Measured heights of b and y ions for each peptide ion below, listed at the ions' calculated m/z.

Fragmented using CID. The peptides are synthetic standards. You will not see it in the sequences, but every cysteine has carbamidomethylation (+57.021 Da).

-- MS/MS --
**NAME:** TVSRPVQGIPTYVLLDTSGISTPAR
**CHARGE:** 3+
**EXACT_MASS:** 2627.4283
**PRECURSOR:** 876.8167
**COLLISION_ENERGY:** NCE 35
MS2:
mz:266.1479 RelativeIntensity:3 id:y5++ / mz:271.1583 RelativeIntensity:7 id:b5++ / mz:288.1554 RelativeIntensity:7 id:b3 / mz:343.2088 RelativeIntensity:364 id:y3 / mz:351.2007 RelativeIntensity:8 id:y7++ /
mz:413.2325 RelativeIntensity:14 id:b8++ / mz:444.2565 RelativeIntensity:999 id:y4 / mz:445.2405 RelativeIntensity:214 id:y9++ / mz:502.7540 RelativeIntensity:15 id:y10++ / mz:531.2885 RelativeIntensity:755 id:y5 /
mz:541.3093 RelativeIntensity:13 id:b5 / mz:559.2960 RelativeIntensity:10 id:y11++ / mz:568.8248 RelativeIntensity:33 id:b11++ / mz:615.8381 RelativeIntensity:30 id:y12++ / mz:640.3777 RelativeIntensity:16 id:b6 /
mz:644.3726 RelativeIntensity:191 id:y6 / mz:650.3564 RelativeIntensity:57 id:b12++ / mz:665.3723 RelativeIntensity:80 id:y13++ / mz:701.3940 RelativeIntensity:602 id:y7 / mz:756.4327 RelativeIntensity:248 id:b14++ /
mz:768.4363 RelativeIntensity:52 id:b7 / mz:788.4261 RelativeIntensity:290 id:y8 / mz:797.4278 RelativeIntensity:38 id:y15++ / mz:845.9542 RelativeIntensity:68 id:y16++ / mz:870.4882 RelativeIntensity:7 id:b16++ /
mz:889.4738 RelativeIntensity:129 id:y9 / mz:931.0069 RelativeIntensity:25 id:y18++ / mz:938.5418 RelativeIntensity:184 id:b9 / mz:995.0362 RelativeIntensity:20 id:y19++ / mz:1004.5007 RelativeIntensity:240 id:y10 /
mz:1035.5946 RelativeIntensity:192 id:b10 / mz:1044.5704 RelativeIntensity:22 id:y20++ / mz:1117.5848 RelativeIntensity:93 id:y11 / mz:1136.6422 RelativeIntensity:43 id:b11 / mz:1171.1473 RelativeIntensity:9 id:y22++ /
mz:1214.6633 RelativeIntensity:51 id:y23++ / mz:1230.6688 RelativeIntensity:54 id:y12 / mz:1264.1975 RelativeIntensity:14 id:y24++ / mz:1299.7056 RelativeIntensity:7 id:b12 / mz:1329.7373 RelativeIntensity:17 id:y13 /
mz:1398.7739 RelativeIntensity:54 id:b13 / mz:1492.8005 RelativeIntensity:14 id:y14 / mz:1511.8580 RelativeIntensity:12 id:b14 / mz:1624.9421 RelativeIntensity:7 id:b15 / mz:1690.9010 RelativeIntensity:15 id:y16

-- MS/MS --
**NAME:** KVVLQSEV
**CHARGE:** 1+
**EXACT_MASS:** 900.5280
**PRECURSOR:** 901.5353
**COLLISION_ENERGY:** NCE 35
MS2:
mz:327.2391 RelativeIntensity:57 id:b3 / mz:334.1609 RelativeIntensity:27 id:y3 / mz:440.3231 RelativeIntensity:231 id:b4 / mz:462.2195 RelativeIntensity:32 id:y4 / mz:568.3817 RelativeIntensity:281 id:b5 /
mz:575.3035 RelativeIntensity:162 id:y5 / mz:655.4138 RelativeIntensity:204 id:b6 / mz:674.3719 RelativeIntensity:74 id:y6 / mz:773.4404 RelativeIntensity:28 id:y7 / mz:784.4564 RelativeIntensity:999 id:b7

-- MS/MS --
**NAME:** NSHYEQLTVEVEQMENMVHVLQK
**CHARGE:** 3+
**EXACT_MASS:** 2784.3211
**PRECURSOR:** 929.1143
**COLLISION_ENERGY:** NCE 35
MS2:
mz:275.1714 RelativeIntensity:19 id:y2 / mz:312.6950 RelativeIntensity:6 id:y5++ / mz:339.1411 RelativeIntensity:73 id:b3 / mz:362.2292 RelativeIntensity:4 id:y6++ / mz:380.1565 RelativeIntensity:1 id:b6++ /
mz:388.2554 RelativeIntensity:222 id:y3 / mz:427.7495 RelativeIntensity:20 id:y7++ / mz:436.6985 RelativeIntensity:19 id:b7++ / mz:484.7709 RelativeIntensity:107 id:y8++ / mz:487.2223 RelativeIntensity:255 id:b8++ /
mz:487.3239 RelativeIntensity:255 id:y4 / mz:502.2045 RelativeIntensity:101 id:b4 / mz:536.7565 RelativeIntensity:26 id:b9++ / mz:549.2922 RelativeIntensity:18 id:y9++ / mz:601.2778 RelativeIntensity:97 id:b10++ /
mz:614.8125 RelativeIntensity:87 id:y10++ / mz:624.3828 RelativeIntensity:449 id:y5 / mz:631.2471 RelativeIntensity:121 id:b5 / mz:650.8120 RelativeIntensity:32 id:b11++ / mz:678.8417 RelativeIntensity:48 id:y11++ /
mz:715.3333 RelativeIntensity:38 id:b12++ / mz:723.4512 RelativeIntensity:256 id:y6 / mz:743.3630 RelativeIntensity:88 id:y12++ / mz:759.3057 RelativeIntensity:115 id:b6 / mz:844.8829 RelativeIntensity:62 id:b14++ /
mz:854.4917 RelativeIntensity:152 id:y7 / mz:872.3897 RelativeIntensity:213 id:b7 / mz:909.4042 RelativeIntensity:45 id:b15++ / mz:966.4257 RelativeIntensity:15 id:b16++ / mz:968.5346 RelativeIntensity:269 id:y8 /
mz:973.4374 RelativeIntensity:131 id:b8 / mz:1031.9459 RelativeIntensity:154 id:b17++ / mz:1072.5059 RelativeIntensity:216 id:b9 / mz:1097.5771 RelativeIntensity:343 id:y9 / mz:1142.5692 RelativeIntensity:999 id:y19++ /
mz:1201.5483 RelativeIntensity:237 id:b10 / mz:1228.6177 RelativeIntensity:284 id:y10 / mz:1300.6168 RelativeIntensity:129 id:b11 / mz:1336.1464 RelativeIntensity:2 id:y22++ / mz:1356.6763 RelativeIntensity:128 id:y11 /
mz:1429.6594 RelativeIntensity:77 id:b12 / mz:1485.7189 RelativeIntensity:150 id:y12 / mz:1557.7180 RelativeIntensity:31 id:b13 / mz:1584.7872 RelativeIntensity:54 id:y13 / mz:1688.7584 RelativeIntensity:18 id:b14 /
mz:1713.8298 RelativeIntensity:44 id:y14 / mz:1812.8983 RelativeIntensity:10 id:y15 / mz:1817.8010 RelativeIntensity:22 id:b15 / mz:1913.9459 RelativeIntensity:8 id:y16 / mz:1931.8440 RelativeIntensity:7 id:b16

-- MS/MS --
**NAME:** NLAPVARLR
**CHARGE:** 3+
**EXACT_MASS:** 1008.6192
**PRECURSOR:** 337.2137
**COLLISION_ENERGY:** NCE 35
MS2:
mz:175.1190 RelativeIntensity:46 id:y1 / mz:222.6557 RelativeIntensity:10 id:y3++ / mz:228.1343 RelativeIntensity:193 id:b2 / mz:258.1743 RelativeIntensity:4 id:y4++ / mz:288.2030 RelativeIntensity:12 id:y2 /
mz:299.1714 RelativeIntensity:75 id:b3 / mz:307.7085 RelativeIntensity:15 id:y5++ / mz:356.2348 RelativeIntensity:223 id:y6++ / mz:361.7190 RelativeIntensity:11 id:b7++ / mz:391.7534 RelativeIntensity:999 id:y7++ /
mz:418.2610 RelativeIntensity:13 id:b8++ / mz:444.3041 RelativeIntensity:24 id:y3 / mz:448.2954 RelativeIntensity:207 id:y8++ / mz:495.2926 RelativeIntensity:1 id:b5 / mz:515.3412 RelativeIntensity:2 id:y4 /
mz:614.4097 RelativeIntensity:8 id:y5

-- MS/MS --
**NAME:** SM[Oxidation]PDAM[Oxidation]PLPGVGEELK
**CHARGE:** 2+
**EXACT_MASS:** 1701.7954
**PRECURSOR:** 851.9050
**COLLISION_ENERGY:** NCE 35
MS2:
mz:260.1969 RelativeIntensity:11 id:y2 / mz:332.1275 RelativeIntensity:2 id:b3 / mz:389.2395 RelativeIntensity:14 id:y3 / mz:447.1544 RelativeIntensity:15 id:b4 / mz:471.2687 RelativeIntensity:1 id:y9++ /
mz:518.1915 RelativeIntensity:49 id:b5 / mz:518.2820 RelativeIntensity:49 id:y4 / mz:575.3035 RelativeIntensity:146 id:y5 / mz:593.3128 RelativeIntensity:9 id:y11++ / mz:665.2269 RelativeIntensity:228 id:b6 /
mz:674.3719 RelativeIntensity:16 id:y6 / mz:731.3934 RelativeIntensity:26 id:y7 / mz:734.8712 RelativeIntensity:30 id:y14++ / mz:762.2797 RelativeIntensity:9 id:b7 / mz:808.3889 RelativeIntensity:19 id:y15++ /
mz:828.4462 RelativeIntensity:671 id:y8 / mz:875.3638 RelativeIntensity:212 id:b8 / mz:941.5302 RelativeIntensity:21 id:y9 / mz:972.4165 RelativeIntensity:14 id:b9 / mz:1029.4380 RelativeIntensity:7 id:b10 /
mz:1038.5830 RelativeIntensity:999 id:y10 / mz:1128.5063 RelativeIntensity:101 id:b11 / mz:1185.5278 RelativeIntensity:190 id:b12 / mz:1185.6184 RelativeIntensity:190 id:y11 / mz:1256.6555 RelativeIntensity:88 id:y12 /
mz:1314.5704 RelativeIntensity:13 id:b13 / mz:1371.6825 RelativeIntensity:19 id:y13 / mz:1443.6130 RelativeIntensity:20 id:b14 / mz:1468.7352 RelativeIntensity:198 id:y14 / mz:1556.6971 RelativeIntensity:26 id:b15

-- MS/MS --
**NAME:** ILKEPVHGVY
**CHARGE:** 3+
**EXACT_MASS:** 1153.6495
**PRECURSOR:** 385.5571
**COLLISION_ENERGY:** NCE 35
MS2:
mz:178.1388 RelativeIntensity:1 id:b3++ / mz:182.0812 RelativeIntensity:234 id:y1 / mz:227.1754 RelativeIntensity:99 id:b2 / mz:238.1186 RelativeIntensity:1 id:y4++ / mz:242.6601 RelativeIntensity:21 id:b4++ /
mz:281.1496 RelativeIntensity:4 id:y2 / mz:287.6528 RelativeIntensity:1 id:y5++ / mz:291.1865 RelativeIntensity:2 id:b5++ / mz:336.1792 RelativeIntensity:18 id:y6++ / mz:338.1711 RelativeIntensity:3 id:y3 /
mz:340.7207 RelativeIntensity:3 id:b6++ / mz:355.2704 RelativeIntensity:10 id:b3 / mz:400.7005 RelativeIntensity:2 id:y7++ / mz:409.2502 RelativeIntensity:18 id:b7++ / mz:437.7609 RelativeIntensity:94 id:b8++ /
mz:464.7480 RelativeIntensity:259 id:y8++ / mz:475.2299 RelativeIntensity:9 id:y4 / mz:484.3130 RelativeIntensity:9 id:b4 / mz:487.2951 RelativeIntensity:999 id:b9++ / mz:521.2900 RelativeIntensity:499 id:y9++ /
mz:574.2984 RelativeIntensity:2 id:y5 / mz:581.3657 RelativeIntensity:1 id:b5 / mz:671.3511 RelativeIntensity:14 id:y6 / mz:680.4341 RelativeIntensity:2 id:b6 / mz:800.3937 RelativeIntensity:10 id:y7 /
mz:817.4930 RelativeIntensity:1 id:b7 / mz:874.5145 RelativeIntensity:1 id:b8

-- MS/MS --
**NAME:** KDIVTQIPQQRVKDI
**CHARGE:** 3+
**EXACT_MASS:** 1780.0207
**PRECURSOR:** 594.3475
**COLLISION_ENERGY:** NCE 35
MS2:
mz:179.1103 RelativeIntensity:1 id:b3++ / mz:244.1292 RelativeIntensity:39 id:b2 / mz:247.1288 RelativeIntensity:43 id:y2 / mz:279.1683 RelativeIntensity:20 id:b5++ / mz:343.1976 RelativeIntensity:38 id:b6++ /
mz:357.2133 RelativeIntensity:40 id:b3 / mz:375.2238 RelativeIntensity:31 id:y3 / mz:379.7296 RelativeIntensity:7 id:y6++ / mz:448.2660 RelativeIntensity:13 id:b8++ / mz:456.2816 RelativeIntensity:69 id:b4 /
mz:474.2922 RelativeIntensity:17 id:y4 / mz:492.2853 RelativeIntensity:359 id:y8++ / mz:512.2953 RelativeIntensity:36 id:b9++ / mz:548.8273 RelativeIntensity:58 id:y9++ / mz:557.3293 RelativeIntensity:103 id:b5 /
mz:576.3246 RelativeIntensity:245 id:b10++ / mz:612.8566 RelativeIntensity:30 id:y10++ / mz:630.3933 RelativeIntensity:29 id:y5 / mz:654.3751 RelativeIntensity:41 id:b11++ / mz:663.3804 RelativeIntensity:141 id:y11++ /
mz:685.3879 RelativeIntensity:209 id:b6 / mz:703.9094 RelativeIntensity:101 id:b12++ / mz:712.9146 RelativeIntensity:290 id:y12++ / mz:758.4519 RelativeIntensity:49 id:y6 / mz:767.9568 RelativeIntensity:305 id:b13++ /
mz:769.4567 RelativeIntensity:343 id:y13++ / mz:798.4720 RelativeIntensity:210 id:b7 / mz:825.4703 RelativeIntensity:74 id:b14++ / mz:826.9702 RelativeIntensity:999 id:y14++ / mz:886.5105 RelativeIntensity:31 id:y7 /
mz:895.5247 RelativeIntensity:6 id:b8 / mz:983.5632 RelativeIntensity:390 id:y8 / mz:1023.5833 RelativeIntensity:6 id:b9 / mz:1096.6473 RelativeIntensity:15 id:y9 / mz:1151.6418 RelativeIntensity:3 id:b10 /
mz:1224.7059 RelativeIntensity:1 id:y10 / mz:1325.7535 RelativeIntensity:7 id:y11 / mz:1406.8114 RelativeIntensity:1 id:b12 / mz:1424.8220 RelativeIntensity:1 id:y12

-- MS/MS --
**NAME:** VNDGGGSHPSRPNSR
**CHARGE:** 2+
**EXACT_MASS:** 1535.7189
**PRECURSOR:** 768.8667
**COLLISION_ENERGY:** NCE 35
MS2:
mz:262.1510 RelativeIntensity:11 id:y2 / mz:376.1939 RelativeIntensity:7 id:y3 / mz:443.1885 RelativeIntensity:6 id:b5 / mz:473.2467 RelativeIntensity:121 id:y4 / mz:547.7761 RelativeIntensity:13 id:y10++ /
mz:587.2420 RelativeIntensity:17 id:b7 / mz:604.7976 RelativeIntensity:999 id:y12++ / mz:629.3478 RelativeIntensity:3 id:y5 / mz:662.3110 RelativeIntensity:57 id:y13++ / mz:716.3798 RelativeIntensity:23 id:y6 /
mz:724.3009 RelativeIntensity:74 id:b8 / mz:813.4326 RelativeIntensity:7 id:y7 / mz:1064.4868 RelativeIntensity:35 id:b11 / mz:1151.5664 RelativeIntensity:8 id:y11 / mz:1275.5825 RelativeIntensity:19 id:b13 /
mz:1362.6145 RelativeIntensity:13 id:b14

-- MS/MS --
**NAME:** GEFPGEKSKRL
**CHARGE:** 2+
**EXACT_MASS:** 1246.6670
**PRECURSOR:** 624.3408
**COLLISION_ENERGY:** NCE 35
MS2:
mz:187.0713 RelativeIntensity:20 id:b2 / mz:288.2030 RelativeIntensity:21 id:y2 / mz:316.2161 RelativeIntensity:14 id:y5++ / mz:334.1397 RelativeIntensity:26 id:b3 / mz:373.1794 RelativeIntensity:2 id:b7++ /
mz:380.7374 RelativeIntensity:6 id:y6++ / mz:409.2481 RelativeIntensity:63 id:y7++ / mz:416.2980 RelativeIntensity:10 id:y3 / mz:416.6954 RelativeIntensity:10 id:b8++ / mz:431.1925 RelativeIntensity:31 id:b4 /
mz:457.7745 RelativeIntensity:837 id:y8++ / mz:488.2140 RelativeIntensity:7 id:b5 / mz:503.3300 RelativeIntensity:127 id:y4 / mz:531.3087 RelativeIntensity:999 id:y9++ / mz:558.7935 RelativeIntensity:274 id:b10++ /
mz:617.2566 RelativeIntensity:3 id:b6 / mz:631.4250 RelativeIntensity:61 id:y5 / mz:745.3515 RelativeIntensity:3 id:b7 / mz:760.4676 RelativeIntensity:27 id:y6 / mz:817.4890 RelativeIntensity:73 id:y7 /
mz:832.3835 RelativeIntensity:3 id:b8 / mz:914.5418 RelativeIntensity:231 id:y8 / mz:960.4785 RelativeIntensity:20 id:b9 / mz:1061.6102 RelativeIntensity:5 id:y9